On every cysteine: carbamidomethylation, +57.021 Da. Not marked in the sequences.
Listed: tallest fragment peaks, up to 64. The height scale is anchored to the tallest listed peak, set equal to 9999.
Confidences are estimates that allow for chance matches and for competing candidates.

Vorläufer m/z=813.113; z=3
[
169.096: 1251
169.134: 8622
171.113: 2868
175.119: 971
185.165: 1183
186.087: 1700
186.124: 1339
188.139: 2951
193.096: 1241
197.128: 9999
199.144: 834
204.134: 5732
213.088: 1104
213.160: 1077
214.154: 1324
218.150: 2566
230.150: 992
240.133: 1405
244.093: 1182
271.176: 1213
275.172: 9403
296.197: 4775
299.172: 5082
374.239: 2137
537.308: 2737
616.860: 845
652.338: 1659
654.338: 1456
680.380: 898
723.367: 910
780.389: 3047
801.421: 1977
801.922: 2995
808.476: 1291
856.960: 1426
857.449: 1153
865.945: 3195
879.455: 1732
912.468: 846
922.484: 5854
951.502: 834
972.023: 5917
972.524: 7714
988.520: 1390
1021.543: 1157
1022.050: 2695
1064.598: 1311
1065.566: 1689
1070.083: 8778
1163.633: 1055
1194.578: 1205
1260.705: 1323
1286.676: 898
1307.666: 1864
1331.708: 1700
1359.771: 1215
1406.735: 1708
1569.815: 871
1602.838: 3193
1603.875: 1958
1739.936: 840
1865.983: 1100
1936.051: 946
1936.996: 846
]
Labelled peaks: nothing assigned
Call: no confident match
Neutral mass: 2436.317 Da

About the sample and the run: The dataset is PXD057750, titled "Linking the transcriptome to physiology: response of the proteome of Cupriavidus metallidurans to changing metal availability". The sample analysed here came from Cupriavidus metallidurans CH34. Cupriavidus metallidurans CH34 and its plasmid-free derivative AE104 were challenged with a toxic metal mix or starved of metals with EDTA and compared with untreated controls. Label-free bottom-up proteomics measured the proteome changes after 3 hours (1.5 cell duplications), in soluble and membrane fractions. Conditions of this sample: medium: Tris-buffered mineral salt medium with sodium gluconate. Enzymatic digestion was performed using trypsin. Fragmentation by HCD; spectra measured on Orbitrap Exploris 480.